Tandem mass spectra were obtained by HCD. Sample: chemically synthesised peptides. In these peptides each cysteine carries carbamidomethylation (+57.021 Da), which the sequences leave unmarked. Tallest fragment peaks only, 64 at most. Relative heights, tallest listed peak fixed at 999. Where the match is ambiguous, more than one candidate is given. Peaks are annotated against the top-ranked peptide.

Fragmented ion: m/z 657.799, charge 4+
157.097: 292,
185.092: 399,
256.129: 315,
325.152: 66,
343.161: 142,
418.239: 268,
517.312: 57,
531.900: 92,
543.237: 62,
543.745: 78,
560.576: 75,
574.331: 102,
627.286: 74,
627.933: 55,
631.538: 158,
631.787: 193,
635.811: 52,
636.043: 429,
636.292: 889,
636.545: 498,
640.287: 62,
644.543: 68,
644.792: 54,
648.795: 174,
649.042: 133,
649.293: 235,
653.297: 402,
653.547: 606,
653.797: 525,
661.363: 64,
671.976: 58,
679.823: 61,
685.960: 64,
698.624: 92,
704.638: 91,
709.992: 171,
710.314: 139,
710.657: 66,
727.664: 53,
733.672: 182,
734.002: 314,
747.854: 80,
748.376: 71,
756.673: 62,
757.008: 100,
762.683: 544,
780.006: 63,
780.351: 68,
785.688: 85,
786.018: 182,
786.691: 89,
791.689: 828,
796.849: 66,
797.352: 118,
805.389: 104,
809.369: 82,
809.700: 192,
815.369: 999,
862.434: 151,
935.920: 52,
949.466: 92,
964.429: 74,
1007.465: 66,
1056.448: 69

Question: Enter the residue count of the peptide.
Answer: Residue count: 28.

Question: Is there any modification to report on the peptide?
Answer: No, nothing to report.

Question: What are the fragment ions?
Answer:
  418.239 y4
  517.312 y5
  574.331 y6
  661.363 y7
  862.434 y10
  949.466 y11
  635.811 y14++
  747.854 y16++
  1007.465 y21++
  671.976 y21+++
  709.992 y22+++
  733.672 y23+++
  762.683 y24+++
  791.689 y25+++
  815.369 y26+++
  636.043 y27++++
  185.092 b2
  256.129 b3
  343.161 b4
  796.849 b16++
  560.576 b17+++
  1056.448 b23++
  704.638 b23+++
  756.673 b25+++
  627.286 y14-NH3++
  325.152 b4-H2O
  157.097 a2
  653.297 precursor-H2O++++
  653.547 precursor-NH3++++
  636.292 y27++++ isotope
  636.545 y27++++ 2nd isotope
  653.797 precursor-NH3++++ isotope
  734.002 y23+++ isotope
  757.008 b25+++ isotope
  797.352 b16++ isotope

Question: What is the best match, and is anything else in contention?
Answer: SPASSANSGNFNHSPHSSGGSSGVGVSR
Estimated confidence: 0.99